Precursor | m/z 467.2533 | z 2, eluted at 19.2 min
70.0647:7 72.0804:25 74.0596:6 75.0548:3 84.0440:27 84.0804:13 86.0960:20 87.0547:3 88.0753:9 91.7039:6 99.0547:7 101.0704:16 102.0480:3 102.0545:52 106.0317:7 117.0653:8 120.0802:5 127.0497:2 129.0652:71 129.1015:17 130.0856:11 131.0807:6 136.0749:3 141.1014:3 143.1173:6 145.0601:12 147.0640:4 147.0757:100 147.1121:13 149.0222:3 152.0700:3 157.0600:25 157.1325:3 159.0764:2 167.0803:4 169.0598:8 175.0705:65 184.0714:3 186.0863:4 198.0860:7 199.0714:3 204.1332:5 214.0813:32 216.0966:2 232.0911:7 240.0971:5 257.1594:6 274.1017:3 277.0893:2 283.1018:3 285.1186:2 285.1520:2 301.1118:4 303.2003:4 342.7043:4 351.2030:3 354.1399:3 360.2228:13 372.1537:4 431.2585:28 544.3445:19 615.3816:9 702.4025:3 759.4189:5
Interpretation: SSGSAIAGGVK
P(correct): 0.99
Modified residues: none
Molecular formula: C38H68N12O15
Precursor mass error: -0.7 ppm
Share of listed intensity explained: 72%
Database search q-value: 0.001
Cleavage: one end was not made by the enzyme
Stretches of unproven order: G9-V10
Peak assignments: 72.0804: V immonium | 84.0804: K-NH3 immonium | 86.0960: L/I immonium | 101.0704: internal AG-CO | 117.0653: internal SG-CO | 127.0497: internal SG-H2O | 129.0652: internal AG | 129.1015: y1-H2O | 130.0856: y1-NH3 | 131.0807: internal SA-CO | 145.0601: internal SG | 147.0757: a2 | 147.1121: y1 | 157.0600: b2-H2O | 159.0764: internal SA | 175.0705: b2 | 186.0863: internal AGG | 198.0860: internal GSA-H2O | 214.0813: b3-H2O | 216.0966: internal GSA | 232.0911: b3 | 285.1520: internal AGGV | 301.1118: b4-H2O | 303.2003: y3 | 342.7043: y8-H2O^2 | 360.2228: y4 | 372.1537: b5-H2O | 431.2585: y5 | 544.3445: y6 | 615.3816: y7 | 702.4025: y8

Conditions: Experimental condition: genotype: wild type. Digestion enzyme: trypsin. Fragmented using HCD.